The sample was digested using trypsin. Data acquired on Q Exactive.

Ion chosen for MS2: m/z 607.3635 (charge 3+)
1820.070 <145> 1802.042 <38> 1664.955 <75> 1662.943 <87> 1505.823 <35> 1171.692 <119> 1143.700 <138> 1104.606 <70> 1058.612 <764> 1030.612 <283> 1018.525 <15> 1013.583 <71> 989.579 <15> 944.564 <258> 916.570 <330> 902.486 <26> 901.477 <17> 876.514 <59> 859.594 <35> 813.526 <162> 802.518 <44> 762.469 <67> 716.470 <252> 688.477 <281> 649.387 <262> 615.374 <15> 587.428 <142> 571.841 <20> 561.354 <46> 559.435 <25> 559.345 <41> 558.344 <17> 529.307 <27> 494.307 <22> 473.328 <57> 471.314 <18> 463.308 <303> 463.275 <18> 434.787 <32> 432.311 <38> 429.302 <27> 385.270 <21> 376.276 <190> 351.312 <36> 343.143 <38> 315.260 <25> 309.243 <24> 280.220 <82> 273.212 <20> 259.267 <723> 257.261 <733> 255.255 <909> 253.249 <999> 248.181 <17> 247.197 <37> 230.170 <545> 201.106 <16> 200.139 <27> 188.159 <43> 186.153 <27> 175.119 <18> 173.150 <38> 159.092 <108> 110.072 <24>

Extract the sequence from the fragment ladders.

The precursor has m/z 607.3635 and charge 3+, which gives a neutral mass of 1819.069 Da.

y series (read from the C-terminus; start 19.018, water plus a proton):
y1 376.276: +357.258 = K(+229.16)
y2 463.308: +87.032 = S
y3 649.387: +186.079 = W
y4 762.469: +113.082 = L/I
y5 876.514: +114.045 = N
y7 1104.606: +228.092 = a gap that fits D + L/I, or E + V, or M + P, or N + N (order open)
Gap from the last y ion to MH+: 715.47 = a gap that fits E + K(+229.16), after taking off the terminal +229.16 (order open)

b series, read from the N-terminus, starting from a proton (1.007):
b1 587.428: +586.421 = K(+229.16) with the terminal +229.16
b2 716.470: +129.042 = E
b3 813.526: +97.056 = P
b4 944.564: +131.038 = M
b5 1058.612: +114.048 = N
b6 1171.692: +113.080 = L/I
From the last b ion to the whole peptide (MH+ - H2O): 630.37 = a gap that this step does not resolve

Spectrum assigned to (tmt)-K(tmt)EPMNIWSK(tmt) (calc. 1819.063 Da). The mass differences alone cannot distinguish L from I.

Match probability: 0.99
Peak assignments:
376.276 y(1)
463.308 y(2)
649.387 y(3)
762.469 y(4)
876.514 y(5)
1104.606 y(7)
587.428 b(1)
716.470 b(2)
813.526 b(3)
944.564 b(4)
1058.612 b(5)
1171.692 b(6)
559.435 a(1)
688.477 a(2)
916.570 a(4)
1030.612 a(5)
1143.700 a(6)
1820.070 precursor
343.143 int. PMN
159.092 Imm-W
230.170 whole tag